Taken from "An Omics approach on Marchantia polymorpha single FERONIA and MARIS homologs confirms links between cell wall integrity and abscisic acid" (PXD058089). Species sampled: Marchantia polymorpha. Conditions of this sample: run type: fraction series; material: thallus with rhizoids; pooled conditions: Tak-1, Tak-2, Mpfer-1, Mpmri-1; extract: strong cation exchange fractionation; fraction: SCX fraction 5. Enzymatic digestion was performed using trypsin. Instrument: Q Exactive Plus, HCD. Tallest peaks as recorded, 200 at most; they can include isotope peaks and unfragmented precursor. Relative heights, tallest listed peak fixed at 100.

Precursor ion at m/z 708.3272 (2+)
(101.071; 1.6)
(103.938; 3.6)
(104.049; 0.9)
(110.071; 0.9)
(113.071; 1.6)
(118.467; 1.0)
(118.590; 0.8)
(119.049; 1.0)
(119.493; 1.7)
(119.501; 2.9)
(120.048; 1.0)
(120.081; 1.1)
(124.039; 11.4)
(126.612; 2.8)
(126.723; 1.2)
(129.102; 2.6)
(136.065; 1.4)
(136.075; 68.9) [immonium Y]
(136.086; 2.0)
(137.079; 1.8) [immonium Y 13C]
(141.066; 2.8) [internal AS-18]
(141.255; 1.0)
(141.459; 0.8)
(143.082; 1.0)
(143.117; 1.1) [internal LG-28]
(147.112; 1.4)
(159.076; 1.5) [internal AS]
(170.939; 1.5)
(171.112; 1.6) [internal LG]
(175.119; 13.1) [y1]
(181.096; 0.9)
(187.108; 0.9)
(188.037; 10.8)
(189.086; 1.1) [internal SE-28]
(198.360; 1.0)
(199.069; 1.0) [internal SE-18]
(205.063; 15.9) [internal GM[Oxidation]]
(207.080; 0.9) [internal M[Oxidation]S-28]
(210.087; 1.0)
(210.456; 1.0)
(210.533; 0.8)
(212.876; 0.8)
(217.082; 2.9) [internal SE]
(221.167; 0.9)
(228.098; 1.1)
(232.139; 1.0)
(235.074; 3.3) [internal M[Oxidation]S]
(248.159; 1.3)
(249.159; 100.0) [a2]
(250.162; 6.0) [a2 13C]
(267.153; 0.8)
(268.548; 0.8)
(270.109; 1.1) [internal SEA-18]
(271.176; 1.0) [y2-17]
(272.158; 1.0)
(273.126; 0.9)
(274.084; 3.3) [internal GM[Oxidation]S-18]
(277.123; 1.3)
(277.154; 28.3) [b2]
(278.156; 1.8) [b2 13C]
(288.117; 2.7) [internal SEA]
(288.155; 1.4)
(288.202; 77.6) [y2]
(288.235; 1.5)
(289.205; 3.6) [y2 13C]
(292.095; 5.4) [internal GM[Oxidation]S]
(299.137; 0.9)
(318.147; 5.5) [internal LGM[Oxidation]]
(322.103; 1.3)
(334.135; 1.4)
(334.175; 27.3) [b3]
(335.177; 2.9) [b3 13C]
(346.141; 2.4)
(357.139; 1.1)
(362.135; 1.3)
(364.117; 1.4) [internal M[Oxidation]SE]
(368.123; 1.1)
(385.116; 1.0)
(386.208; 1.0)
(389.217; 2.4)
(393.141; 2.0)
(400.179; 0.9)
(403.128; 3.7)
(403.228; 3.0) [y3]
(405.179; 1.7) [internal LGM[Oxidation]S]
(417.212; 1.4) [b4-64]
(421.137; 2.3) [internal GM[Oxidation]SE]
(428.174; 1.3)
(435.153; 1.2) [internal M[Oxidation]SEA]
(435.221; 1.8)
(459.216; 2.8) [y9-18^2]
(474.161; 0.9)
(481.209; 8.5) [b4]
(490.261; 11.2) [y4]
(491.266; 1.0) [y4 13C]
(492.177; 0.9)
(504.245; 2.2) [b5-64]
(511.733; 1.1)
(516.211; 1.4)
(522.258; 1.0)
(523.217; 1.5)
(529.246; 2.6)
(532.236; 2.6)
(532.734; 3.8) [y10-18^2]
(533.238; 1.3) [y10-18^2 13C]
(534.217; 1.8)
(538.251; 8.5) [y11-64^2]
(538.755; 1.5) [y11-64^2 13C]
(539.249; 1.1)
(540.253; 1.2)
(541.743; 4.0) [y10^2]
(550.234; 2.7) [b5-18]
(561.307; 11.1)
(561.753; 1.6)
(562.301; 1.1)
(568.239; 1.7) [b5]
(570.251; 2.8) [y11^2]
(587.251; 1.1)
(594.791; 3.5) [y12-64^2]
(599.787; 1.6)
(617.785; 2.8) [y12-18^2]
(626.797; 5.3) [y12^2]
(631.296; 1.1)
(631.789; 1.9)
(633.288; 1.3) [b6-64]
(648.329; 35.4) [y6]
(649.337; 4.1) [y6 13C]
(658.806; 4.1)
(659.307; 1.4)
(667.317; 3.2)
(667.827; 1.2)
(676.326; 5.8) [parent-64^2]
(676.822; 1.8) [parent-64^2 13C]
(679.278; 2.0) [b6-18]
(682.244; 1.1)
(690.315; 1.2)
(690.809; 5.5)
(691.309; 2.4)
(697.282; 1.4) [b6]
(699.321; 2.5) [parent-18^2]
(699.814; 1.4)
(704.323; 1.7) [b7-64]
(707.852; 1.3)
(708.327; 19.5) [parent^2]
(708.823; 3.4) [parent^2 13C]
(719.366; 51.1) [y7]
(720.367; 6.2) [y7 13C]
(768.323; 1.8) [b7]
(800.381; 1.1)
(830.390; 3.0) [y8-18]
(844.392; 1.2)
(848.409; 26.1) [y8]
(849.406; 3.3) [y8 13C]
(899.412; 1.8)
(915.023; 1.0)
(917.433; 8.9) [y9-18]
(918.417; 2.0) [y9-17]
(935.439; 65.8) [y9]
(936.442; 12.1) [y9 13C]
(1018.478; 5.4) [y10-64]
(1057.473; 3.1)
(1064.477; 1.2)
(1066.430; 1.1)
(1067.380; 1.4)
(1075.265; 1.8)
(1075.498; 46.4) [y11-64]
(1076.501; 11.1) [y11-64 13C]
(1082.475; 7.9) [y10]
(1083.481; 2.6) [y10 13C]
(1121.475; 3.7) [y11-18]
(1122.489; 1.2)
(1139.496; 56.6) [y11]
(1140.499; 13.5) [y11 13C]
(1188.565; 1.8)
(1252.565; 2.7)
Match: YLGM[Oxidation]SEASASDIR
ID confidence: very strong
Chemical formula: C58H94N16O23S | Theoretical neutral mass: 1414.6398 Da | Precursor mass error: +0.0 ppm | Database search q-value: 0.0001 | Organism: Marchantia polymorpha